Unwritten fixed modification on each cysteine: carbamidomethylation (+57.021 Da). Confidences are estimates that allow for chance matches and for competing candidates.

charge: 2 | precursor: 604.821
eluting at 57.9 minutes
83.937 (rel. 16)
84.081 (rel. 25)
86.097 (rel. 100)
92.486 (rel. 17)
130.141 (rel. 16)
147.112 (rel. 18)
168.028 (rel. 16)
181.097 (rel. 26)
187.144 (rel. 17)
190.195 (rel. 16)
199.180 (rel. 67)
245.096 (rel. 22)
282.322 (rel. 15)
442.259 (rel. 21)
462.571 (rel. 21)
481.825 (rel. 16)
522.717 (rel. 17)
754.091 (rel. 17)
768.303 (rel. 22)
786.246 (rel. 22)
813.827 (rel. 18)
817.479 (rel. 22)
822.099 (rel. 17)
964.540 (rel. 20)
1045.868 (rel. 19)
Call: PM[+15.9949]FVVSTNVAK [very likely]
Modifications: oxidation on M2 | Bonds covered: 3 of 10 | Taxon: Sparus aurata | Neutral mass: 1207.627 Da
Annotation: 84.081 [immonium K-NH3], 147.112 [y1], 181.097 [b2-CH4SO], 245.096 [b2], 817.479 [y8], 964.540 [y9]

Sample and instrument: Species of origin: Sparus aurata. Sample conditions: material: liver; trial: overcrowding; time: 54 days. Cleavage enzyme: trypsin. Instrument | Q Exactive.